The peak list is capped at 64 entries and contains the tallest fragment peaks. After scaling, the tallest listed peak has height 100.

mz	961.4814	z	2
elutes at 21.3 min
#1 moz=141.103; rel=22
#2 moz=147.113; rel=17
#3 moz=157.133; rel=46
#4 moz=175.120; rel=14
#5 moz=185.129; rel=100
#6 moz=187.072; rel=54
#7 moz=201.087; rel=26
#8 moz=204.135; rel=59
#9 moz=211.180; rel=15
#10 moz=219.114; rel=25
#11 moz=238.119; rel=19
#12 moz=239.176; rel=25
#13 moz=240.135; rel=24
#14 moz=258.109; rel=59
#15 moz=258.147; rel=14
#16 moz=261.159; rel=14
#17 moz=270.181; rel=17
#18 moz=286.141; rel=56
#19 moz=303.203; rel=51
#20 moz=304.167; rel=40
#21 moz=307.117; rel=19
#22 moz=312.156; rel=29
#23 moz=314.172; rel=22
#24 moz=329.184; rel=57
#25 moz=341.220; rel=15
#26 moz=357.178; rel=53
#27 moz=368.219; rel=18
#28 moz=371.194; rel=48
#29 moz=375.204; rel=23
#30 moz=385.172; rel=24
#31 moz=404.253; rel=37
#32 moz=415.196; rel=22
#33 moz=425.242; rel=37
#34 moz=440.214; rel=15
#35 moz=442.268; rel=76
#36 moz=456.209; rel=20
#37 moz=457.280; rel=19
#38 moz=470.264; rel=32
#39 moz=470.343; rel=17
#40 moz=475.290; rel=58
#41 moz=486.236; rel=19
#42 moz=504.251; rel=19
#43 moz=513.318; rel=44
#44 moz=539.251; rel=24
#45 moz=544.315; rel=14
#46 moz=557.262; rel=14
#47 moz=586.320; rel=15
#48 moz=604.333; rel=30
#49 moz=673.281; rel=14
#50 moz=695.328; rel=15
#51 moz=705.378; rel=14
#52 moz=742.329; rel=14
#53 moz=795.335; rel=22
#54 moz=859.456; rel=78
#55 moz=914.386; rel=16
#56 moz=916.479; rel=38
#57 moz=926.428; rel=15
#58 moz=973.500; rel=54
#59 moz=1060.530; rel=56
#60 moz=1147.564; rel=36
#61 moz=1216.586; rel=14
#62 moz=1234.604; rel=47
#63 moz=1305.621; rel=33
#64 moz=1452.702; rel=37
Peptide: unassigned
Measured neutral mass: 1920.948 Da

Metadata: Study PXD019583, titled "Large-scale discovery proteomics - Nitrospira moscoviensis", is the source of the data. The specimen is from Nitrospira moscoviensis. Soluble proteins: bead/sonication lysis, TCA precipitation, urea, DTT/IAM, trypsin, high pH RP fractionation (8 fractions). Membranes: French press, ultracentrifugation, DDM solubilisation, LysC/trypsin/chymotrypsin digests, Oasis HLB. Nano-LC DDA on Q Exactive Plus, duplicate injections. Experimental condition: strain: M-1; genome: NZ_CP011801.1; material: cells; medium: NOB mineral salts medium with nitrite; setting: membrane bioreactor, steady state; extract: membrane protein fraction (DDM solubilised). Peptides were produced with trypsin as the protease.